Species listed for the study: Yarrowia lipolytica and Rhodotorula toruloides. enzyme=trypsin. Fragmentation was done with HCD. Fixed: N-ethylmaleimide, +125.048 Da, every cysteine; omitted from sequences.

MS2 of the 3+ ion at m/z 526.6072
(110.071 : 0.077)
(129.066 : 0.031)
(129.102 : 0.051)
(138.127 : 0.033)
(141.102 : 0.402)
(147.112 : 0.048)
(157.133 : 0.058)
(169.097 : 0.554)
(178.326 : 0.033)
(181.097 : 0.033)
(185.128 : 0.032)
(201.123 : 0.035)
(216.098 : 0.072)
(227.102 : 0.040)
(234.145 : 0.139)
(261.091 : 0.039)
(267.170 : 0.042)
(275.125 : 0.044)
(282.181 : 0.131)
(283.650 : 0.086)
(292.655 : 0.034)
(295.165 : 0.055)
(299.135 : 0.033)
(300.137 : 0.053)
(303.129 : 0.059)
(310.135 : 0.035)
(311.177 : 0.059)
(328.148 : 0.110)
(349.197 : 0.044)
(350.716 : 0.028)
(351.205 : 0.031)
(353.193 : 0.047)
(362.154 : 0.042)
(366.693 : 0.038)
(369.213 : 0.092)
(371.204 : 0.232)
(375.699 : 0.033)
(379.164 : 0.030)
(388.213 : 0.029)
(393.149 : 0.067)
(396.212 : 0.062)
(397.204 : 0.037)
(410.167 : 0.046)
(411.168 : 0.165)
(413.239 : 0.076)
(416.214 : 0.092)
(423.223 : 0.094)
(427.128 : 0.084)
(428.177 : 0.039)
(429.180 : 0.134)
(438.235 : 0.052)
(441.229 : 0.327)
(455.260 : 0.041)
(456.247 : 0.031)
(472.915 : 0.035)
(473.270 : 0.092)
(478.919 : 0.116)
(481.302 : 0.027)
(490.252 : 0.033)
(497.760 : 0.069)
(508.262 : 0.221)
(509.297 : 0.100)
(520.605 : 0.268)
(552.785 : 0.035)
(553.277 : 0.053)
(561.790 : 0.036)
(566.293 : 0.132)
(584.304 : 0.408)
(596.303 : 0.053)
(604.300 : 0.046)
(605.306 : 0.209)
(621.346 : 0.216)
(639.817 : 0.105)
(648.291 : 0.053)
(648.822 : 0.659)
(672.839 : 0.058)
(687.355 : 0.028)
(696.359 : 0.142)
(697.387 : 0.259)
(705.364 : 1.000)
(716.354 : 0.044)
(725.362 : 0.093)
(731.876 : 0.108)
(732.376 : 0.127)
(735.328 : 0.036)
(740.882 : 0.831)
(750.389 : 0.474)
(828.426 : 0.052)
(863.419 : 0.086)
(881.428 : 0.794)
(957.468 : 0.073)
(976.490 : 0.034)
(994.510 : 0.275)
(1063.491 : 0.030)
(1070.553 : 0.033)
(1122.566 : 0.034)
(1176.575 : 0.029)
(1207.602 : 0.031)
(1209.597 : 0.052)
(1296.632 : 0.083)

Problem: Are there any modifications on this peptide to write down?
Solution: None.

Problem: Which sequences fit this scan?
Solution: PAISSQIMELHHSK
Certainty: 99%
Other possibilities: none close

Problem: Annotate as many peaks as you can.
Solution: y1 = 147.112 | y2 = 234.145 | y3 = 371.204 | y4 = 508.262 | y5 = 621.346 | y5^2 = 311.177 | y6 = 750.389 | y6^2 = 375.699 | y7 = 881.428 | y8 = 994.510 | y8^2 = 497.760 | y9 = 1122.566 | y9^2 = 561.790 | y10 = 1209.597 | y10^2 = 605.306 | y11 = 1296.632 | y11^2 = 648.822 | y12^2 = 705.364 | y13^2 = 740.882 | b2 = 169.097 | b3 = 282.181 | b4 = 369.213 | b5 = 456.247 | b6 = 584.304 | b7 = 697.387 | b8 = 828.426 | b9 = 957.468 | b10 = 1070.553 | b11 = 1207.602 | b12^2 = 672.839 | b13^2 = 716.354 | y1-H2O = 129.102 | y3-H2O = 353.193 | y4-H2O = 490.252 | y6-H2O = 732.376 | y6-H2O^2 = 366.693 | y7-H2O = 863.419 | y9-H2O^2 = 552.785 | y9-NH3^2 = 553.277 | y10-H2O^2 = 596.303 | y11-H2O^2 = 639.817 | y12-H2O^2 = 696.359 | y13-H2O^2 = 731.876 | b4-H2O = 351.205 | b5-H2O = 438.235 | b6-H2O = 566.293 | a2 = 141.102 | p-H2O^3 = 520.605 | internal AI-CO = 157.133 | internal AI = 185.128 | internal IS = 201.123 | internal SQ = 216.098 | internal ME = 261.091 | internal HH = 275.125 | internal SSQ = 303.129 | internal HHS = 362.154 | internal ISSQ = 416.214 | H immonium = 110.071